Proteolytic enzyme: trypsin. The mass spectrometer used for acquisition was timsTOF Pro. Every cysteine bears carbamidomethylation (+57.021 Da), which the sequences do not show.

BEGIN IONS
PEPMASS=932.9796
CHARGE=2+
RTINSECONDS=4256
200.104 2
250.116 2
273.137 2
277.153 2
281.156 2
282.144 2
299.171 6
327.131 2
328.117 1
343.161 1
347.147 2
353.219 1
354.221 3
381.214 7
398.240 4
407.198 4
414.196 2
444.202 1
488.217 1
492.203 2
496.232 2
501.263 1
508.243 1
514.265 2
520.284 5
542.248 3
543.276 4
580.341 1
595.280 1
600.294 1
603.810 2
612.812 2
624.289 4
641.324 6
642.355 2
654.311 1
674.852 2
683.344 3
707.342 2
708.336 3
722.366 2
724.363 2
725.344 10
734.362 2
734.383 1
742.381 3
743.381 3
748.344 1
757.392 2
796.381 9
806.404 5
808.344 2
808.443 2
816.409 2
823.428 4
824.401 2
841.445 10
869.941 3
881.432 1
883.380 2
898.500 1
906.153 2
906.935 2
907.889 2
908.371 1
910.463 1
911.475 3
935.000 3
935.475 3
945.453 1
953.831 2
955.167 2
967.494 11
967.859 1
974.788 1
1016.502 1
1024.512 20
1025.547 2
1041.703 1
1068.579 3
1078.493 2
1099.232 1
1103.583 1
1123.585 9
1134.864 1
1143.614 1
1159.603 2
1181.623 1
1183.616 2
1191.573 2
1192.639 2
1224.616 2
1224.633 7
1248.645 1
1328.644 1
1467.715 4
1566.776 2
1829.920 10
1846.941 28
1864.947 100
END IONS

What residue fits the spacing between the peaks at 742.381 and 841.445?
The gap amounts to 99.064; the matching residue is valine (V) at residue mass 99.068.

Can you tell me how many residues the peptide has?
The peptide has 17 residues.

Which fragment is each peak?
407.198 y3 | 520.284 y4 | 683.344 y5 | 910.463 y7 | 967.494 y8 | 1024.512 y9 | 1123.585 y10 | 1224.633 y11 | 612.812 y11^2 | 1467.715 y13 | 734.362 y13^2 | 1566.776 y14 | 200.104 b2 | 299.171 b3 | 398.240 b4 | 641.324 b6 | 742.381 b7 | 841.445 b8 | 1068.579 b11 | 603.810 y11-H2O^2 | 281.156 b3-H2O | 282.144 b3-NH3 | 381.214 b4-NH3 | 496.232 b5-NH3 | 624.289 b6-NH3 | 724.363 b7-H2O | 725.344 b7-NH3 | 823.428 b8-H2O | 824.401 b8-NH3 | 881.432 b9-NH3 | 1328.644 b13-NH3 | 1864.947 p | 343.161 internal VDQ

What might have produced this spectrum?
QAVVDQTVGGINYLMEK
Confidence: 99%

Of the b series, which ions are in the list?
b2, b3, b4, b6, b7, b8 and b11.